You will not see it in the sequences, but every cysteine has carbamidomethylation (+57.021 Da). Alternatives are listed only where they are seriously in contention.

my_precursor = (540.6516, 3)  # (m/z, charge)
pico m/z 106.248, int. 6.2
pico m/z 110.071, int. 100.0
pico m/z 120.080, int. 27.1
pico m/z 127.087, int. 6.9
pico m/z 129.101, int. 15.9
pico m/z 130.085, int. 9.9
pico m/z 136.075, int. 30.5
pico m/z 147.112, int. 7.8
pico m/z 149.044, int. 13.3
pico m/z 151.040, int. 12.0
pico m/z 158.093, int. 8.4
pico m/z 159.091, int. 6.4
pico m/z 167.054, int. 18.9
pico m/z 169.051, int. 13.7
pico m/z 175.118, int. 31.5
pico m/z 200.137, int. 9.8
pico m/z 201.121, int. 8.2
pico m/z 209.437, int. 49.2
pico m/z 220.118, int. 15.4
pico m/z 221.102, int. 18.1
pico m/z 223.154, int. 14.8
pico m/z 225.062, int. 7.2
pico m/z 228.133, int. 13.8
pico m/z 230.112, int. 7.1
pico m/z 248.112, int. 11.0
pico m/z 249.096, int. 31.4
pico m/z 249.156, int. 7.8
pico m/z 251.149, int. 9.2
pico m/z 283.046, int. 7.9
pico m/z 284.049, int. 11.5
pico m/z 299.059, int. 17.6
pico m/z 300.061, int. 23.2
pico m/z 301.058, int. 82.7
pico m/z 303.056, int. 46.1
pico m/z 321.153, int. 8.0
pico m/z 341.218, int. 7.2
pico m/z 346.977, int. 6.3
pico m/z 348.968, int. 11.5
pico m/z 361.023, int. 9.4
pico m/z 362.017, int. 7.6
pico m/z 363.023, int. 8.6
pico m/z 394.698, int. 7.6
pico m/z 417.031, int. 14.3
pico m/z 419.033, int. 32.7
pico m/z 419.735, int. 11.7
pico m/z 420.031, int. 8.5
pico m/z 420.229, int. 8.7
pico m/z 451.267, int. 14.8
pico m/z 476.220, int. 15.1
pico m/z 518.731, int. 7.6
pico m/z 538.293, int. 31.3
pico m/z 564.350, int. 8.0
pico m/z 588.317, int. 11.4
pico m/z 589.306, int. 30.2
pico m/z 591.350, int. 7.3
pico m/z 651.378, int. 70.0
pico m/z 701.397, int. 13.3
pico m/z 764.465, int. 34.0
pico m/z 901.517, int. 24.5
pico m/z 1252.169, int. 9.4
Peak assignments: y1 = 175.118, y3 = 451.267, y4 = 538.293, y5 = 651.378, y6 = 764.465, y7 = 901.517, y9++ = 564.350, y1-NH3 = 158.093, y2-NH3 = 321.153, b2-H2O = 248.112, b2-NH3 = 249.096, b4-NH3 = 476.220, b5-H2O = 588.317, b5-NH3 = 589.306, b6-H2O = 701.397, b7-H2O++ = 419.735, b7-NH3++ = 420.229, internal LN-CO = 200.137, internal LS = 201.121, internal HL-CO = 223.154, internal LN = 228.133, internal HL = 251.149, internal LNL = 341.218, H immonium = 110.071, Y immonium = 136.075
Peptide call: QHLNLLHILSLYR
Certainty: 0.99
Formula: C75H122N22O18
Mass error: +1.4 ppm
Explained intensity: 50%
Bonds covered: 7 of 12
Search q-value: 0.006
Measured neutral mass: 1618.933 Da

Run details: Proteins were proteolysed with trypsin. The data come from Q Exactive HF-X.